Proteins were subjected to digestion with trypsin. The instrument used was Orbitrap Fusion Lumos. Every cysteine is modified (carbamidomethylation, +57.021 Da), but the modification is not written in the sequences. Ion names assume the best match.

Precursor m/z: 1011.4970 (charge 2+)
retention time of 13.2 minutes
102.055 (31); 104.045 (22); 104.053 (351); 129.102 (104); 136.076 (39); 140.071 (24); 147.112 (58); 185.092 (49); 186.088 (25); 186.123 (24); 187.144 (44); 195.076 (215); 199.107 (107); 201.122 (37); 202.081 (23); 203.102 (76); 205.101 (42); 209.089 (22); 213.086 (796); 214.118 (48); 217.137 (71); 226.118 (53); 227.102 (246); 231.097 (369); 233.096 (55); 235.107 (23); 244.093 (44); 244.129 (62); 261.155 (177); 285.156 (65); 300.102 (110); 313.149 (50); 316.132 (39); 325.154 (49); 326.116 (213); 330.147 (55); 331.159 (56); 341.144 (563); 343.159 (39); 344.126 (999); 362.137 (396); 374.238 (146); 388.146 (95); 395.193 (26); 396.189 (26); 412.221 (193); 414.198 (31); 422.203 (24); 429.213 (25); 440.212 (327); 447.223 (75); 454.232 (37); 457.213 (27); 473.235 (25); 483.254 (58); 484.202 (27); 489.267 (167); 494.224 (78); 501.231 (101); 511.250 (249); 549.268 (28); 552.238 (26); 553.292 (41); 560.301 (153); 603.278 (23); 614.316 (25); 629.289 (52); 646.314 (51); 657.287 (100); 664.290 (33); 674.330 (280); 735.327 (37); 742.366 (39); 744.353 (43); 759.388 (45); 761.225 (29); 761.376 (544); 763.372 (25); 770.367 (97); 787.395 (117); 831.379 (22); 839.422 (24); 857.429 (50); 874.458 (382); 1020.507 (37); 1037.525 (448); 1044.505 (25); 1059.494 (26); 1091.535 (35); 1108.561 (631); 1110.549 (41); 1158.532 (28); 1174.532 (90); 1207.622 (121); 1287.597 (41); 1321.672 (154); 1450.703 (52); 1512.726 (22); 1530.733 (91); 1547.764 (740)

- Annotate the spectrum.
  - y1 +K, 147.112
- y2 +N, 261.155
- y3 +L, 374.238
- y4 +D, 489.267
- y5 +A, 560.301
- y7 +SN, 761.376
- y8 +L, 874.458
- y9 +Y, 1037.525
- y10 +A, 1108.561
- y11 +V, 1207.622
- y12 +N, 1321.672
- y13 +E, 1450.703
- y14 +P, 1547.764
- b2 +ET, 231.097
- b3 +M, 362.137
- y1-H2O, 129.102
- y2-NH3, 244.129
- y7-NH3, 744.353
- y8-NH3, 857.429
- y10-NH3, 1091.535
- y14-NH3, 1530.733
- b2-H2O, 213.086
- b3-H2O, 344.126
- b4-H2O, 457.213
- a1, 102.055
- a2, 203.102
- internal-NA, 186.088
- internal-NV-CO, 186.123
- internal-PE-CO, 199.107
- internal-LS, 201.122
- internal-SN, 202.081
- internal-TM-CO, 205.101
- internal-NV, 214.118
- internal-PE, 227.102
- internal-TM, 233.096
- internal-AY, 235.107
- internal-EN, 244.093
- internal-NVA, 285.156
- internal-PEN, 341.144
- internal-ENV, 343.159
- internal-SNAD, 388.146
- internal-ENVA, 414.198
- internal-PENV, 440.212
- internal-LPEN, 454.232
- internal-PENVA, 511.250
- imm. M, 104.053
- imm. Y, 136.076

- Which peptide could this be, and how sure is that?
  ETMLPENVAYLSNADLNK
Confidence in the match: secure